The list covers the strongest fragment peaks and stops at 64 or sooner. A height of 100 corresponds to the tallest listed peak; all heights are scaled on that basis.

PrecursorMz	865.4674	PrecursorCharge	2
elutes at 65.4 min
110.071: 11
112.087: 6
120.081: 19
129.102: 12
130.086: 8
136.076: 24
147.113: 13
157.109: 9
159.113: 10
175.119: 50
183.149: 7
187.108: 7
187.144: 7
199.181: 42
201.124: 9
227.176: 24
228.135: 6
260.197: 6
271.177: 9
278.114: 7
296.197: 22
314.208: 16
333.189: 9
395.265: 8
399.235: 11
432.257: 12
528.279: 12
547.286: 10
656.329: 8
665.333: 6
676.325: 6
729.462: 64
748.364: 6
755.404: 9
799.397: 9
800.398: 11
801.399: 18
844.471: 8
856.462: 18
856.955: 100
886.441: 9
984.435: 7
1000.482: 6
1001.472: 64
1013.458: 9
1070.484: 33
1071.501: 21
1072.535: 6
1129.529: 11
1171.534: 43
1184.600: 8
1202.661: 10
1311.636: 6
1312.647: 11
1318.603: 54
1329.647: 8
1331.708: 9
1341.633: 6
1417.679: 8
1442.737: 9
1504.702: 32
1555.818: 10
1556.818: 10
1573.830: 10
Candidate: RLEEQVMDQLSLLR - very strong, 99%
Monoisotopic mass: 1728.9193 Da
Bonds covered: 11 of 13
Protein match: Endoribonuclease YbeY (ybeY, A0A857DGB1)
Protein's organism: Dehalobacter restrictus
Measured neutral mass: 1728.920 Da
Marked peaks:
R-NH3 immonium 112.087
y1-H2O 157.109
y1 175.119
int. LL-CO 199.181
int. LS 201.124
int. LL 227.176
int. QV 228.135
y2-NH3 271.177
int. LSL-H2O 296.197
int. LSL 314.208
b3 399.235
b4 528.279
b5 656.329
b11++ 665.333
y6 729.462
b6 755.404
parent-H2O++ 856.462
parent-NH3++ 856.955
b7 886.441
b8-NH3 984.435
b8 1001.472
b9 1129.529
y10 1202.661
b11-H2O 1311.636
b11 1329.647
y11 1331.708
b12 1442.737
b13 1555.818
y13-NH3 1556.818
y13 1573.830

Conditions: Species: Dehalobacter restrictus. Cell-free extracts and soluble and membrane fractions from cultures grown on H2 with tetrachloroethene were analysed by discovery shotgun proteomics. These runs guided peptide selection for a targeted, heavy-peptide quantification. Digestion protease: trypsin. The spectra come from Orbitrap Exploris 480, and fragmentation was by HCD.